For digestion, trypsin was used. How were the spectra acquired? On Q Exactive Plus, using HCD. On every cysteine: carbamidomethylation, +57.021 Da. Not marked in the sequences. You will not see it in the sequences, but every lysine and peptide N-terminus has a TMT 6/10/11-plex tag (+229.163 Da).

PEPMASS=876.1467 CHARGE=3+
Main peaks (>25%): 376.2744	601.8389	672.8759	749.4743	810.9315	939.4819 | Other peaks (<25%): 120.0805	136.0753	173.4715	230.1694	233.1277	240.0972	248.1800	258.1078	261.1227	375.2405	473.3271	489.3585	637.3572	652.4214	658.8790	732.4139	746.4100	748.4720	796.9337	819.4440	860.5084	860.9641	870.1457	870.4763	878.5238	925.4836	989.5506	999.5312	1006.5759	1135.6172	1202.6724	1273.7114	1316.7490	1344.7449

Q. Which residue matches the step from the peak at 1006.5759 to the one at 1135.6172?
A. The interval measures 129.0413 and matches glutamate (E), residue mass 129.0426.

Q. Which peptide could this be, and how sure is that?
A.
- GSRPILSFDAAFEQEPYLK: 99%

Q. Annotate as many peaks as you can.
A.
immonium F 120.0805
immonium Y 136.0753
whole tag 230.1694
internal PY-28 233.1277
internal EQ-18 240.0972
internal EQ 258.1078
internal PY 261.1227
y4(2+) 375.2405
y1 376.2744
y2 489.3585
b9(2+) 601.8389
b10(2+) 637.3572
y3 652.4214
b11(2+) 672.8759
b12(2+) 746.4100
y4 749.4743
b13(2+) 810.9315
y5-18 860.5084
precursor-18(3+) 870.1457
precursor-17(3+) 870.4763
y5 878.5238
b15(2+) 939.4819
y6-17 989.5506
y6 1006.5759
y7 1135.6172
b9 1202.6724
b10 1273.7114
a11 1316.7490
b11 1344.7449

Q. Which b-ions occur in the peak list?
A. b9, b10, b11, b12, b13 and b15.

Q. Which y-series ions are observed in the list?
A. y1, y2, y3, y4, y5, y6 and y7.